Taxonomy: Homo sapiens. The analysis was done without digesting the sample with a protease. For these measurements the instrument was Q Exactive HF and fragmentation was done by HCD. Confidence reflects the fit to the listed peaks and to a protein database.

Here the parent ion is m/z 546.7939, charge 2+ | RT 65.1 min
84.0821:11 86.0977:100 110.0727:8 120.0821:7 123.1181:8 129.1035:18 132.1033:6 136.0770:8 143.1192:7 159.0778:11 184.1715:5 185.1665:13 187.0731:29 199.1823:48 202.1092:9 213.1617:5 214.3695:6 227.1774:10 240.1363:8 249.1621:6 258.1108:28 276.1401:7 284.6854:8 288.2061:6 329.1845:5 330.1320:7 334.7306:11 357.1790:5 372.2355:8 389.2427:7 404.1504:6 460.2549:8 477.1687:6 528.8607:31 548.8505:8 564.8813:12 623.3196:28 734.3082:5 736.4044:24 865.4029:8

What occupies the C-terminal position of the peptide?
L/I, leucine or isoleucine.

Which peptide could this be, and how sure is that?
1. GEAVIYGDRL [99%]

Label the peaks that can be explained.
imm L/I (86.0977), y1 (132.1033), imm Y (136.0770), a2 (159.0778), internal-VI-CO (185.1665), b2 (187.0731), internal-VI (213.1617), b3 (258.1108), y2 (288.2061), a4 (329.1845), b4 (357.1790), y4 (460.2549), y5 (623.3196), y6 (736.4044)